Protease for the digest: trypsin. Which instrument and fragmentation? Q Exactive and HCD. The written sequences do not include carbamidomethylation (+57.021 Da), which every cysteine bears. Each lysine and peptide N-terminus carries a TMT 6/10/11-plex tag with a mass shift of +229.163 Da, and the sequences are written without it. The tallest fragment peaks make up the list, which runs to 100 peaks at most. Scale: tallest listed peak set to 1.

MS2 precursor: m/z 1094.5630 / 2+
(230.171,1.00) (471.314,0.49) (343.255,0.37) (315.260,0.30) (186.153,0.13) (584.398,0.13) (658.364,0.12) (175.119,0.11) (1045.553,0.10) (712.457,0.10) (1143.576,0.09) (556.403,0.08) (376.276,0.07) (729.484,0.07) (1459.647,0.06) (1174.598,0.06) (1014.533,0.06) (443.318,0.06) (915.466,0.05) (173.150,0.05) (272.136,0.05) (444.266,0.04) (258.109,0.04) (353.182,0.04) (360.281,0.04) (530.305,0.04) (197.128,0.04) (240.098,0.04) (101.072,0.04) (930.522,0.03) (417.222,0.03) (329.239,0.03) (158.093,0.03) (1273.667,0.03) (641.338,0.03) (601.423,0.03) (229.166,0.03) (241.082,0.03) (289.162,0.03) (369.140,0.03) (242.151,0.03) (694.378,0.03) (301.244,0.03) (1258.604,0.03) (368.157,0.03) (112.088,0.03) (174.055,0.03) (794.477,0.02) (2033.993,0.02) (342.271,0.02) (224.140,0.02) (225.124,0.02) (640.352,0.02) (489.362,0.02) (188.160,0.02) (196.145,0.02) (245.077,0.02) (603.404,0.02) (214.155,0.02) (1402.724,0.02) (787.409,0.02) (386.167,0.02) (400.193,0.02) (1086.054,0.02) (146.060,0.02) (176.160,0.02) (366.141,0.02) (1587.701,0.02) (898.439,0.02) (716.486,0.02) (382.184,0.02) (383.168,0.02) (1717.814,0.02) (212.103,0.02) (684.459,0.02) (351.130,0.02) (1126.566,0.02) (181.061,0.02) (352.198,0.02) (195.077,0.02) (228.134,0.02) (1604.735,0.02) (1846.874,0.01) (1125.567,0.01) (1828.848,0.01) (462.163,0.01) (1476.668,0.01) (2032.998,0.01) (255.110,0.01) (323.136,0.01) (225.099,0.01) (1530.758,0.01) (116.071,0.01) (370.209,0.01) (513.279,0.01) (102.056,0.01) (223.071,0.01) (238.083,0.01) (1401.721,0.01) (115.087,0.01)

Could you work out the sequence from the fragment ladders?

The neutral mass calculated from the precursor m/z 1094.5630 and charge 2+ is 2187.111 Da.

For the y series, read from the C-terminus and start from water plus a proton (19.018):
y1 175.119: +156.101 = R
y2 289.162: +114.043 = N
y3 417.222: +128.060 = Q
y4 530.305: +113.083 = L/I
y5 658.364: +128.059 = Q
y6 787.409: +129.045 = E
y7 915.466: +128.057 = Q
y8 1014.533: +99.067 = V
y9 1143.576: +129.043 = E
y10 1258.604: +115.028 = D
y? 1476.668: +218.064 = perhaps A + M(+15.99), or M + S (order unknown)
y? 1604.735: +128.067 = Q
y? 1717.814: +113.079 = L/I
Mass difference, last y ion to MH+: 470.30 = perhaps L/I + Q, after taking off the terminal +229.16 (order unknown)

b series, read from the N-terminus, beginning at a proton (1.007):
b1 343.255: +342.248 = L/I with the terminal +229.16
b2 471.314: +128.059 = Q
b3 584.398: +113.084 = L/I
b4 712.457: +128.059 = Q
b? 930.522: +218.065 = perhaps A + M(+15.99), or M + S (order unknown)
b? 1045.553: +115.031 = D
b? 1174.598: +129.045 = E
b? 1273.667: +99.069 = V
b? 1401.721: +128.054 = Q
b? 1530.758: +129.037 = E

What the steps support is LQLQ(218.065 Da)DEVQEQLQNR; they leave the rest open. Mass does not tell L from I, so L stands for either.

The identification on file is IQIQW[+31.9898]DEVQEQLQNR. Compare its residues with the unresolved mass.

218.065 Da is W[+31.9898], whose residues add up to 218.069.
Its calculated mass is 2187.112 Da, and the precursor gives 2187.111.

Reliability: fairly high
Fragment matches: 230.171 = tag ion, 471.314 = b2, 343.255 = b1, 315.260 = a1, 584.398 = b3, 658.364 = y5, 175.119 = y1, 1045.553 = b6, 712.457 = b4, 1143.576 = y9, 556.403 = a3, 1459.647 = y11-NH3, 1174.598 = b7, 1014.533 = y8, 443.318 = a2, 915.466 = y7, 272.136 = y2-NH3, 258.109 = int(QE), 530.305 = y4, 240.098 = int(QE-H2O), 101.072 = Imm-Q, 930.522 = b5, 417.222 = y3, 158.093 = y1-NH3, 1273.667 = b8, 641.338 = y5-NH3, 289.162 = y2, 242.151 = int(QI), 1258.604 = y10, 368.157 = int(QEQ-H2O), 112.088 = Imm-R-NH3, 245.077 = int(DE), 214.155 = int(QI-CO), 787.409 = y6, 386.167 = int(QEQ), 400.193 = y3-NH3, 1086.054 = precursor-NH3²⁺, 1587.701 = y12-NH3, 898.439 = y7-NH3, 1717.814 = y13, 684.459 = a4, 1126.566 = y9-H2O iso1, 228.134 = int(VQ), 1604.735 = y12, 1125.567 = y9-H2O, 1828.848 = y14-NH3, 462.163 = int(QW[+31.9898]D), 1476.668 = y11, 1530.758 = b10, 370.209 = int(QIQ), 513.279 = y4-NH3, 102.056 = Imm-E, 1401.721 = b9